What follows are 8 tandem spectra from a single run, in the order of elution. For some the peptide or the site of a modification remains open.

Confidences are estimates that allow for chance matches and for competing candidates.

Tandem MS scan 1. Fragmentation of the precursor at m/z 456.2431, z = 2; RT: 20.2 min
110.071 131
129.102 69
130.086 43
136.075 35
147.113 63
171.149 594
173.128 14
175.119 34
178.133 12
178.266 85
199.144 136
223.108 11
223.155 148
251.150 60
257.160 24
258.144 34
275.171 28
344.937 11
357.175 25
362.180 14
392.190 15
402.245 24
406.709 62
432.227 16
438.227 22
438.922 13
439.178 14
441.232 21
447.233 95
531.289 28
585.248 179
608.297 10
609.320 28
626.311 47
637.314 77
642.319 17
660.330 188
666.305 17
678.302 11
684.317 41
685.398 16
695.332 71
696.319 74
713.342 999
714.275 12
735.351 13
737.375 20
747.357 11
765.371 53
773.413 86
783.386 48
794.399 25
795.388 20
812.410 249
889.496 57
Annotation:
129.10	y1-H2O
130.09	y1-NH3
147.11	y1
171.15	a2
199.14	b2
257.16	y2-H2O
258.14	y2-NH3
275.17	y2
357.18	y6^2
406.71	y7^2
439.18	internal SSIE[Cation:Na]
447.23	p-H2O^2
608.30	y5-H2O
609.32	a6
626.31	y5
637.31	b6
695.33	y6-H2O
696.32	y6-NH3
713.34	y6
737.38	a7
747.36	b7-H2O
765.37	b7
794.40	y7-H2O
795.39	y7-NH3
812.41	y7
Leading candidate: VVSSIEQK with a sodium ion in place of a proton (+21.982 Da) (unlocalised)
Confidence: high
Also possible: n/a

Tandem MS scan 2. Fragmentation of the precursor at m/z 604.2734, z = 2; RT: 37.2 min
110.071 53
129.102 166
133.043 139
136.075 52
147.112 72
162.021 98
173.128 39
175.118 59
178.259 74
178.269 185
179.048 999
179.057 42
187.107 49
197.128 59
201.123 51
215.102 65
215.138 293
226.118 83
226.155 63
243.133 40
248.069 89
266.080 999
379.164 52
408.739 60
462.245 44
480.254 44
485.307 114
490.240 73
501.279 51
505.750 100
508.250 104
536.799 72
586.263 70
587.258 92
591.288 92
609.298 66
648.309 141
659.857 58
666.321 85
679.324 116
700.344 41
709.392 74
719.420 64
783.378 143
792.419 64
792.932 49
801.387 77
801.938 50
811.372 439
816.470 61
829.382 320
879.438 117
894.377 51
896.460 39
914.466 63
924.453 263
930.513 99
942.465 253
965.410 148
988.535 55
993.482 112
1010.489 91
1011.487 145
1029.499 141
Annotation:
110.07	imm. H
133.04	imm. C(cam)
136.08	imm. Y
173.13	internal LS-CO
179.05	y1
201.12	internal LS
215.14	a2
243.13	b2
248.07	y2-H2O
266.08	y2
379.16	y3
480.25	a5
490.24	b5-H2O
508.25	b5
591.29	b6-H2O
609.30	b6
648.31	b7-H2O
666.32	b7
801.39	a8
811.37	b8-H2O
829.38	b8
894.38	y8
914.47	a9
924.45	b9-H2O
942.47	b9
965.41	y9
1011.49	b10-H2O
1029.50	b10
Leading candidate: ELAGHTGYLSC[Carbamidomethyl]
Confidence: very high
Also possible: n/a

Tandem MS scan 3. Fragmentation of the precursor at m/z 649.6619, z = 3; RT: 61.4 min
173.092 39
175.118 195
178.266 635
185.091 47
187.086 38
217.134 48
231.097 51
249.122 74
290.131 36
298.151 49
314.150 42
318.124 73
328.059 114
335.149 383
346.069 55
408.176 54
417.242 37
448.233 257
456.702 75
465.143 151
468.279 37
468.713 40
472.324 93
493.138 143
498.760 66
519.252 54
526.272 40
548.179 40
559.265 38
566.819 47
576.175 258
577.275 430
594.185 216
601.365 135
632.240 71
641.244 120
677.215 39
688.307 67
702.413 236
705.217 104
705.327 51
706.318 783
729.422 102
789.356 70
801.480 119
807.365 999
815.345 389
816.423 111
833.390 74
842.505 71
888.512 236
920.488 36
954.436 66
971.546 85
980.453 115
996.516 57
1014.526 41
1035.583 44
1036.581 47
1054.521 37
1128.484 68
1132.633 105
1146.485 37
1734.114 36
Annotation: no ion series assigned
Leading candidate: unassigned

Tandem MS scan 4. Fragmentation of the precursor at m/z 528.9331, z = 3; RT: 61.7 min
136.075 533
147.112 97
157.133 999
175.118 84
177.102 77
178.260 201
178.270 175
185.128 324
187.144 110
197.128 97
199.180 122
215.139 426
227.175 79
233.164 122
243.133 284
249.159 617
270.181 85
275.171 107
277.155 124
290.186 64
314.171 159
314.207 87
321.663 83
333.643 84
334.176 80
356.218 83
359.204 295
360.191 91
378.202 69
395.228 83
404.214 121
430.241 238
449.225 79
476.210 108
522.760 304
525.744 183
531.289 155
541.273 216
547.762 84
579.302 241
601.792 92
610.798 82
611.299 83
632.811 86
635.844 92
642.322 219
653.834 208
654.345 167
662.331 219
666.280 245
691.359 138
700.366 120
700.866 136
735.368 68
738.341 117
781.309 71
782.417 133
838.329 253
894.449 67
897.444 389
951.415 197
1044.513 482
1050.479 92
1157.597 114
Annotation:
136.08	imm. Y
175.12	y1
249.16	a2
277.16	b2
314.21	internal TLV
321.66	y6^2
359.20	y3
360.19	b3-H2O
378.20	b3
430.24	y4
642.32	y6
781.31	y7
Leading candidate: LYTLVLTDPDAPSR with an aluminium ion in place of three protons (+23.958 Da); the site is not settled
Confidence: moderate
Also possible: n/a

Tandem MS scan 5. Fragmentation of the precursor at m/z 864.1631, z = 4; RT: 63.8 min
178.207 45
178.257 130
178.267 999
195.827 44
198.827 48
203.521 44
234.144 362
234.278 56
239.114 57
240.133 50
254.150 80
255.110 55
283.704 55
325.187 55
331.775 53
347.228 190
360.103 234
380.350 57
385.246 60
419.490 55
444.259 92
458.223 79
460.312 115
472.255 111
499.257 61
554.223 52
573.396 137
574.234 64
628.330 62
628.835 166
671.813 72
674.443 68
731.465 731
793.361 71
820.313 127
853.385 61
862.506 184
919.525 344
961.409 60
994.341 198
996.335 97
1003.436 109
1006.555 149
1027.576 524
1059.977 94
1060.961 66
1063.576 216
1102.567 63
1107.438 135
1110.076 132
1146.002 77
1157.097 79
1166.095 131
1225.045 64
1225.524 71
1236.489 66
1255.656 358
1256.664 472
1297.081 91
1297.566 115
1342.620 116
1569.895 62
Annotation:
234.14	y2
240.13	b2-H2O
347.23	y3
385.25	internal GTLL
458.22	b4
460.31	y4
554.22	b9^2
573.40	y5
674.44	y6
731.47	y7
820.31	b7
862.51	y8
919.53	y9
1003.44	b17^2
1006.56	y10
1059.98	b18^2
1063.58	y11
1107.44	b9
1110.08	y23^2
Leading candidate: KEAESC[Carbamidomethyl]DC[Propionamide]LQGFQLTHSLGGGTGSGMGTLLISK
Confidence: very low
Also possible: KEAESC[Carbamidomethyl]DC[Propionamide]LQGFQLTHSLGGGTGSGMGTLLLSK, very low
The I/L forms fit the peaks equally well.

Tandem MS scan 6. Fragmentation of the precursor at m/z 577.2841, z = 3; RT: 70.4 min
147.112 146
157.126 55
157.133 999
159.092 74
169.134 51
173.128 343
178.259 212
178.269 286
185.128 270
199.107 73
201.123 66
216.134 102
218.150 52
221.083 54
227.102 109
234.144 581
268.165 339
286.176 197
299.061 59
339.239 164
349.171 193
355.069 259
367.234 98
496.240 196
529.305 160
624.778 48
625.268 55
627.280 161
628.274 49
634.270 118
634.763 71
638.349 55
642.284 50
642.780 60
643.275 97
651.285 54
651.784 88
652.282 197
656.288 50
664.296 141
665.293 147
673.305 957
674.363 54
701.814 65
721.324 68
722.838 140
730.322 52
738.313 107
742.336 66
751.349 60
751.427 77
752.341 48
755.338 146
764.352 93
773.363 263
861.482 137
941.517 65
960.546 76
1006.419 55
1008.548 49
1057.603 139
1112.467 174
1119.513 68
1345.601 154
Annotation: no ion series assigned
Leading candidate: not identified

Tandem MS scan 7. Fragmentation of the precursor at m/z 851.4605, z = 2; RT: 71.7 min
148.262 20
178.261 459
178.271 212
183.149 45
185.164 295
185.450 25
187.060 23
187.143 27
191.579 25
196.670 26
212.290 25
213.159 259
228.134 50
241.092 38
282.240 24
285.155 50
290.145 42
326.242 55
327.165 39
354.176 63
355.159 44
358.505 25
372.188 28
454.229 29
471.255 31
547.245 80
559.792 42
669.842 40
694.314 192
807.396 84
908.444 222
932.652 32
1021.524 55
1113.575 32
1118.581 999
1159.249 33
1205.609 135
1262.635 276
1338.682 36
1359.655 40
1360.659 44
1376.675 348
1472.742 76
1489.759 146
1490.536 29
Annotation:
185.16	a2
213.16	b2
228.13	internal IN
285.16	internal ING
290.15	y2
326.24	b3
372.19	internal INGS
547.25	y4
559.79	y9^2
694.31	y5
807.40	y6
908.44	y7
1021.52	y8
1118.58	y9
1205.61	y10
1262.64	y11
1359.66	y12-NH3
1360.66	y12-NH3 13C
1376.68	y12
1472.74	y13-NH3
1489.76	y13
Leading candidate: LVINGSPITIFQERD
Confidence: very high
Also possible: n/a

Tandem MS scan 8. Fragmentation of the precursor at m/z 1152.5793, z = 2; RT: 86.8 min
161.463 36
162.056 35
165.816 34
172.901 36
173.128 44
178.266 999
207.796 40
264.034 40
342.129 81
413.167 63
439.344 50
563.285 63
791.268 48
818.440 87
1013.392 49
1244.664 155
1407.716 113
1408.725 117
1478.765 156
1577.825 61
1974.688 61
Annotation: no ion series assigned
Leading candidate: no reliable match

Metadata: Baboons were injected in the striatum with small or large alpha-synuclein proteopathic seeds purified from Parkinson's disease brains to study prion-like spreading in primates. Proteomics of the putamen (local) and entorhinal cortex (distant) was performed to assess temporal and spatial responses to seed injection. Putamen and entorhinal cortex patches lysed in RIPA; 5 µg protein short SDS-PAGE, in-gel trypsin digestion, peptide extraction; label-free LC-MS/MS on Orbitrap Fusion Lumos. The sample: organism: Papio (baboon). The proteins underwent trypsin digestion. The measurements used Orbitrap Fusion Lumos as the mass spectrometer and HCD for fragmentation.